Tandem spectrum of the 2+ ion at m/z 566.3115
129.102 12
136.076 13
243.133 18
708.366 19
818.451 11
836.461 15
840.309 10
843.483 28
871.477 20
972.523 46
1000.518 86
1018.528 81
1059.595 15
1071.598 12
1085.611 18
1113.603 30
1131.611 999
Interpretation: [Gln->pyro-Glu]-QALKRQYEL
How sure: very likely
Lower-ranked matches: n/a
Modified residues: cyclisation to pyroglutamate on the N-terminus | Calculated mass: 1130.6084 Da | Mass error: +0.0 ppm | Cleavages seen: 4 of 8 | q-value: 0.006 | Protein match: Sperm-associated antigen 1 (SPAG1, Q07617) | Organism: Homo sapiens
Peaks accounted for: Imm-Y = 136.076; y2-H2O = 243.133; y5 = 708.366; y6-H2O = 818.451; y6 = 836.461; a7 = 843.483; b7 = 871.477; a8 = 972.523; b8 = 1000.518; precursor = 1131.611

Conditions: Sample organism: Homo sapiens. The sample: strain: C8166; material: T cell line cells; treatment: HIV-1 IIIB infection; extract: HLA class I-bound peptides (W6/32 immunoprecipitation). The workflow contained no protease digestion step. For these measurements the instrument was Orbitrap Fusion Lumos.